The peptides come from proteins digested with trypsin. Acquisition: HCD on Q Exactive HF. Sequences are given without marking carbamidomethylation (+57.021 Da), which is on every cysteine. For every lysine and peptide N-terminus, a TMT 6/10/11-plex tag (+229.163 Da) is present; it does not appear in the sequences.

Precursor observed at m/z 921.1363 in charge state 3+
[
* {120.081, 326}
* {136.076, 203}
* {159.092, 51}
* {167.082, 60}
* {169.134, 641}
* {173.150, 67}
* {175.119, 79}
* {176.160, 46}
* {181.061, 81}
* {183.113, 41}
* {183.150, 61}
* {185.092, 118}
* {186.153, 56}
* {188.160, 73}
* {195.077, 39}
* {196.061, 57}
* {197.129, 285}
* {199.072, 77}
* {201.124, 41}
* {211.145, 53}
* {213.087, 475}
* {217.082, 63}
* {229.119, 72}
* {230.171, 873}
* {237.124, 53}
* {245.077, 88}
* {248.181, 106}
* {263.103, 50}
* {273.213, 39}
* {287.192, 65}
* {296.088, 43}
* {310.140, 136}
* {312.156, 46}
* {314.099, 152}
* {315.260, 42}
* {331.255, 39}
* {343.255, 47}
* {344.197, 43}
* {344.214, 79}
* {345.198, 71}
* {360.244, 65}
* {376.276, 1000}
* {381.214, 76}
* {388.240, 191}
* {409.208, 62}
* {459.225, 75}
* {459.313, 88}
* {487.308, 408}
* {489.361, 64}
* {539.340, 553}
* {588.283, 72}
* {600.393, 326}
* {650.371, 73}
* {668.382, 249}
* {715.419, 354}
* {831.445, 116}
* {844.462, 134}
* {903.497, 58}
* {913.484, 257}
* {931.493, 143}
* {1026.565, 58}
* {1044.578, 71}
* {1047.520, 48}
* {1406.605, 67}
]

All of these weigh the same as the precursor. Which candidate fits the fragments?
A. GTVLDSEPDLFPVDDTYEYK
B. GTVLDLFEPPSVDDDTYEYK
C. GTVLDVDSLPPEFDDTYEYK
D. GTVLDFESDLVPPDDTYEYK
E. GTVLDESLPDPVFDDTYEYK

E fits best.

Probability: 0.99
Fragment annotation: 376.276 -> y1, 539.340 -> y2, 668.382 -> y3, 831.445 -> y4, 1047.520 -> y6, 287.192 -> b1, 388.240 -> b2, 487.308 -> b3, 600.393 -> b4, 715.419 -> b5, 844.462 -> b6, 931.493 -> b7, 1044.578 -> b8, 650.371 -> y3-H2O, 913.484 -> b7-H2O, 1026.565 -> b8-H2O, 360.244 -> a2, 459.313 -> a3, 903.497 -> a7, 169.134 -> internal-PV-CO, 183.113 -> internal-TV-H2O, 183.150 -> internal-LP-CO, 185.092 -> internal-PD-CO, 197.129 -> internal-PV, 199.072 -> internal-ES-H2O, 201.124 -> internal-TV, 211.145 -> internal-LP, 213.087 -> internal-PD, 217.082 -> internal-ES, 229.119 -> internal-LD, 245.077 -> internal-DE, 263.103 -> internal-FD, 310.140 -> internal-PDP, 312.156 -> internal-DPV, 344.197 -> internal-PVF, 409.208 -> internal-PDPV, 459.225 -> internal-DPVF, 120.081 -> immonium F, 136.076 -> immonium Y, 230.171 -> tag ion